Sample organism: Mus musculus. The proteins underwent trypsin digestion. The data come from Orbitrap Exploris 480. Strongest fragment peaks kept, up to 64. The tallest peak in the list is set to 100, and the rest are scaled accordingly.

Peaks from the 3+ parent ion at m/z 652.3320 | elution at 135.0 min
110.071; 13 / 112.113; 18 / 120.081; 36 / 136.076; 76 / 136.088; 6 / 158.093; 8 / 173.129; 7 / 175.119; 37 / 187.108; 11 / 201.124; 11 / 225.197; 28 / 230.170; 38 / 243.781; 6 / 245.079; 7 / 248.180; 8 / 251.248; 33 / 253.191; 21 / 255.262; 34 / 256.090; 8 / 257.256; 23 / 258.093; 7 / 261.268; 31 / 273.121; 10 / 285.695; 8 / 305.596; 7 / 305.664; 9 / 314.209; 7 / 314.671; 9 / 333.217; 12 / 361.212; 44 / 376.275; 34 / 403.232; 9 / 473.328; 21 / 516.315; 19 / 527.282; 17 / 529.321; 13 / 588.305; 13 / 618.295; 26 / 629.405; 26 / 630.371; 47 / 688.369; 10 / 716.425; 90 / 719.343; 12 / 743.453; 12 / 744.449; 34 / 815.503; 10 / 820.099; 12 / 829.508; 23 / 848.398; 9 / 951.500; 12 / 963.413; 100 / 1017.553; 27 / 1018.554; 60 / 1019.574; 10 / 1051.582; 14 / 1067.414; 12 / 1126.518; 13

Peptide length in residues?
14 amino acid residues.

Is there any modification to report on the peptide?
Yes: a TMT 6/10/11-plex tag on the N-terminus, carbamidomethylation on C3 and deamidation on N13.

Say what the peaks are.
y1 +R: 175.119
y3 +LN(deam): 403.232
y4 +I: 516.315
y5 +L: 629.405
y6 +S: 716.425
y7 +L: 829.508
b1 +(tmt)-M: 361.212
b3 +PC(cam): 618.295
b4 +T: 719.343
b5 +E: 848.398
b6 +D: 963.413
y1-NH3: 158.093
y2-NH3: 273.121
a1: 333.217
internal LSL: 314.209
imm. Y: 136.076
tag ion: 230.170

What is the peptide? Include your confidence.
(tmt)-MPC(cam)TEDYLSLILN(deam)R, probability 99%

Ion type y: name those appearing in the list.
y1, y3, y4, y5, y6 and y7.